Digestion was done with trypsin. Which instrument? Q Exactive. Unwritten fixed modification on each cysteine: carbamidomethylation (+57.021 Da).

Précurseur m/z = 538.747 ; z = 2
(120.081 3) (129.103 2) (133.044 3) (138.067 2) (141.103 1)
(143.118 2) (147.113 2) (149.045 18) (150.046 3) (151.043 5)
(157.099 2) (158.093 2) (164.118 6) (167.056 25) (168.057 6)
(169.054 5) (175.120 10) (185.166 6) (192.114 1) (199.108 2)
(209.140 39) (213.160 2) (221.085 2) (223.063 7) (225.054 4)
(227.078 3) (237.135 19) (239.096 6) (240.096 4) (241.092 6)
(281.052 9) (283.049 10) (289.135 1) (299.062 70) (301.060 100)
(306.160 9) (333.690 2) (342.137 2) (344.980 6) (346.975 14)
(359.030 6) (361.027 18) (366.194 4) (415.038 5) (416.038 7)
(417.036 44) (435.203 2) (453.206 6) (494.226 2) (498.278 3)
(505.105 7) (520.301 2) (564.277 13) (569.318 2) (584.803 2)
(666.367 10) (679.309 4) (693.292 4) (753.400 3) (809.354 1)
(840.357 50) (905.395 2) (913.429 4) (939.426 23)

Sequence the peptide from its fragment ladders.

The precursor's neutral mass is 1075.479 Da, given m/z 538.747 and charge 2+.

y series, read from the C-terminus, beginning at water plus a proton (19.018):
y1 175.120: +156.102 = R
y2 306.160: +131.040 = M
y3 435.203: +129.043 = E
y5 693.292: +258.089 = maybe E + E
y6 840.357: +147.065 = F
y7 939.426: +99.069 = V
MH+ minus the last y ion: 137.06 = H

What the steps support is HVF(258.089 Da)EMR; they leave the rest open.

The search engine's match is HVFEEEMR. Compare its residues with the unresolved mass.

EE accounts for the 258.089 gap (calc. 258.085).
Total: 1075.476 Da calculated, 1075.479 Da from the precursor.

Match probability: 99%
Labelled peaks:
120.081	imm F
158.093	y1-NH3
175.120	y1
209.140	a2
237.135	b2
289.135	y2-NH3
306.160	y2
366.194	b3-H2O
435.203	y3
693.292	y5
840.357	y6
939.426	y7